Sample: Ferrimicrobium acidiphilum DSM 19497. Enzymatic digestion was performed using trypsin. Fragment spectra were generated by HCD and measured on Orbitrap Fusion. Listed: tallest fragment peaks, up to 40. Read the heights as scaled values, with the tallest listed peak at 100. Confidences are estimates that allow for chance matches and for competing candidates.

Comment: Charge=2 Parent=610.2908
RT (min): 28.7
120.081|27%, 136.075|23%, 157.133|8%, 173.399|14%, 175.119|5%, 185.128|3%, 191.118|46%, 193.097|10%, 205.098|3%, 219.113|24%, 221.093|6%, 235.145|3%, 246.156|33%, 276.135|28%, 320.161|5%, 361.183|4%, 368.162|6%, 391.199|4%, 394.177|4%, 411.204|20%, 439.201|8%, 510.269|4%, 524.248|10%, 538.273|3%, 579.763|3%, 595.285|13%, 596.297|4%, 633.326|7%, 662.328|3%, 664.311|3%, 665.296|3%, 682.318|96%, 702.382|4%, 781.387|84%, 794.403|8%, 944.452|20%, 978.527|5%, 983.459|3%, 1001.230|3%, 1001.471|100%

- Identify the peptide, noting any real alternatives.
  AFGYVSAYDAR (confidence 99%)

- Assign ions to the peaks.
  imm(F) 120.081, imm(Y) 136.075, y1+ 175.119, a2+ 191.118, internal GY-CO 193.097, internal FG 205.098, b2+ 219.113, internal GY 221.093, y2+ 246.156, b3+ 276.135, internal GYV 320.161, y3+ 361.183, internal FGY 368.162, y7++ 391.199, a4+ 411.204, b4+ 439.201, y4+ 524.248, b5+ 538.273, y5+ 595.285, y6-H2O+ 664.311, y6-NH3+ 665.296, y6+ 682.318, y7+ 781.387, y8+ 944.452, y9-H2O+ 983.459, y9+ 1001.471

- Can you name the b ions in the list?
  b2, b3, b4 and b5.

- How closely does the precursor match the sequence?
  The calculated m/z is 610.2907, so the error is +0.1 ppm.